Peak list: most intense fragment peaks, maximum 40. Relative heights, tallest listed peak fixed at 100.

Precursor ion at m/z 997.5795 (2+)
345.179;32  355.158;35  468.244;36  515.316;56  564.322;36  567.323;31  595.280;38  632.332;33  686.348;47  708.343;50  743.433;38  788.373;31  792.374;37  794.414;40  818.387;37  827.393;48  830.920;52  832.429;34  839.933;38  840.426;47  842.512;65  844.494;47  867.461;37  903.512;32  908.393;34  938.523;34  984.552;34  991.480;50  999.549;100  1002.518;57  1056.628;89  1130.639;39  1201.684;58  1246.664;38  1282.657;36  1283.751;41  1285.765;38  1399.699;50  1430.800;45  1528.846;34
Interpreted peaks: y(5) = 515.316; y(7) = 743.433; y(8) = 842.512; b(9) = 938.523; y(10) = 1056.628; y(12) = 1283.751
Interpretation: ISSPNVLNITLVDLPGITK (0.90)
Formula: C90H156N22O28 | Precursor mass error: -0.7 ppm | Share of listed intensity explained: 18% | Order taken from the database: I1-L7, N8-I9, T10-L11, D13-L14, P15-K19

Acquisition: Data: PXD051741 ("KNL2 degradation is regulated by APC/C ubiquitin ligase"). This sample is of Arabidopsis thaliana origin. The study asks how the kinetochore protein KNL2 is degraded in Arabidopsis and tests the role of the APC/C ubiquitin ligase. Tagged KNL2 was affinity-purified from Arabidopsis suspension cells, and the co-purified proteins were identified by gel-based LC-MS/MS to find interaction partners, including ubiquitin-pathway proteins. Proteins were digested with trypsin. Spectra from maXis.